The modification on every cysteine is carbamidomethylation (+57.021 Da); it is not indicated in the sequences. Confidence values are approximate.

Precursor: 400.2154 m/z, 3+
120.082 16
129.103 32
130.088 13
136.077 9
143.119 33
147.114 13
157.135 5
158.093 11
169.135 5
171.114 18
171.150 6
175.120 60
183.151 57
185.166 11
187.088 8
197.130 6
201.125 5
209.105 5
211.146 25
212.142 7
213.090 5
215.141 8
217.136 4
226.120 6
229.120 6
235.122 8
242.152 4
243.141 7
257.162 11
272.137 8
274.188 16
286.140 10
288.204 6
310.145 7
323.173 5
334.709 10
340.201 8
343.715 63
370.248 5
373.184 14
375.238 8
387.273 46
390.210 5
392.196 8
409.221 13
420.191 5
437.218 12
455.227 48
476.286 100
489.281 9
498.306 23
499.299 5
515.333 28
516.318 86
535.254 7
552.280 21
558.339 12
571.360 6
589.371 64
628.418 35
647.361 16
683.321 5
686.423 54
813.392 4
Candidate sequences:
#1 KNPDPMELVR, probability 0.99
PTMs: none
Chemical formula: C51H87N15O16S
Monoisotopic mass: 1197.6176 Da
Error: +5.6 ppm
Backbone bonds with an ion: 7 of 9
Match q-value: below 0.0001
Neutral mass: 1197.624 Da
Interpreted peaks:
120.082 16 ?
129.103 32 ?
130.088 13 ?
136.077 9 ?
143.119 33 ?
147.114 13 ?
157.135 5 ?
158.093 11 y1-NH3
169.135 5 ?
171.114 18 ?
171.150 6 ?
175.120 60 y1
183.151 57 ?
185.166 11 ?
187.088 8 ?
197.130 6 ?
201.125 5 ?
209.105 5 ?
211.146 25 ?
212.142 7 ?
213.090 5 ?
215.141 8 ?
217.136 4 ?
226.120 6 b2-NH3
229.120 6 ?
235.122 8 ?
242.152 4 ?
243.141 7 ?
257.162 11 y2-NH3
272.137 8 ?
274.188 16 y2
286.140 10 ?
288.204 6 ?
310.145 7 ?
323.173 5 b3-NH3
334.709 10 ?
340.201 8 b3
343.715 63 ?
370.248 5 y3-NH3
373.184 14 ?
375.238 8 ?
387.273 46 y3
390.210 5 ?
392.196 8 ?
409.221 13 ?
420.191 5 ?
437.218 12 b4-H2O
455.227 48 b4
476.286 100 ?
489.281 9 ?
498.306 23 y4-H2O
499.299 5 ?
515.333 28 ?
516.318 86 y4
535.254 7 b5-NH3
552.280 21 b5
558.339 12 ?
571.360 6 ?
589.371 64 ?
628.418 35 ?
647.361 16 y5
683.321 5 b6
686.423 54 ?
813.392 4 ?

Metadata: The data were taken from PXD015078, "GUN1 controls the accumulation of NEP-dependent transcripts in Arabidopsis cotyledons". Source species: Arabidopsis thaliana. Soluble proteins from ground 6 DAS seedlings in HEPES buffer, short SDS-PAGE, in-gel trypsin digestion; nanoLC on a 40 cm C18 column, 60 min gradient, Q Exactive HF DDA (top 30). Protease used: trypsin.